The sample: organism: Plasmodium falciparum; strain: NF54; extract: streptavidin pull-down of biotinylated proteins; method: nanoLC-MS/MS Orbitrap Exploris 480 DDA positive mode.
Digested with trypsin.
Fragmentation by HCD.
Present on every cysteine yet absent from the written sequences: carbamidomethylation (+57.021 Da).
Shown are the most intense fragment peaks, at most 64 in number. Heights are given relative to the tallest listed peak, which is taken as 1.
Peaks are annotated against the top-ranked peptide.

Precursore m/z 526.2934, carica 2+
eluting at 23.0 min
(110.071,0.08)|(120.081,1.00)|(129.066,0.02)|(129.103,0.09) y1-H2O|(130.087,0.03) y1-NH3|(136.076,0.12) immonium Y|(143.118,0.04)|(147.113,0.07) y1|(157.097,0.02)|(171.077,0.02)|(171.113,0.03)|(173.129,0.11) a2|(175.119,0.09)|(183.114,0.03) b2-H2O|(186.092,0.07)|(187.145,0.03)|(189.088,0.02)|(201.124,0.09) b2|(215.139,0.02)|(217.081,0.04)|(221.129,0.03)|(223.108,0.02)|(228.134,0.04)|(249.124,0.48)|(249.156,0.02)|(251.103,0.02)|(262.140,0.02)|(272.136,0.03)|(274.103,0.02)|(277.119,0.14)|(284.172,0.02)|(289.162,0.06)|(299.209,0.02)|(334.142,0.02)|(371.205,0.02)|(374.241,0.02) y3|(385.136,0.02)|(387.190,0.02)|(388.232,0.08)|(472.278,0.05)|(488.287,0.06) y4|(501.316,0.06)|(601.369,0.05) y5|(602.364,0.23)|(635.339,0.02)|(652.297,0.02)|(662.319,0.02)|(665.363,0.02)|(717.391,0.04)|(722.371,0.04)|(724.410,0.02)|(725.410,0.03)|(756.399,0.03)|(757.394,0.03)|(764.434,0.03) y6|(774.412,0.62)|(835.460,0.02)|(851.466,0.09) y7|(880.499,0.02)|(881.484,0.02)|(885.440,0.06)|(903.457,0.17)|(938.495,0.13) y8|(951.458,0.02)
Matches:
#1 ISSYINNIK (99%)
Formula: C47H78N12O15
Monoisotopic mass: 1050.5710 Da
Precursor error: +1.2 ppm
Share of listed intensity explained: 18%
Bonds covered: 7 of 8
Measured neutral mass: 1050.572 Da
Likely also present: FEGDTLVNR, 2+, precursor 525.77. Ions: 175.12 is y1, 277.12 is b2, 289.16 is y2, 334.14 is b3, 388.23 is y3, 501.32 is y4, 602.36 is y5, 717.39 is y6, 774.41 is y7, 903.46 is y8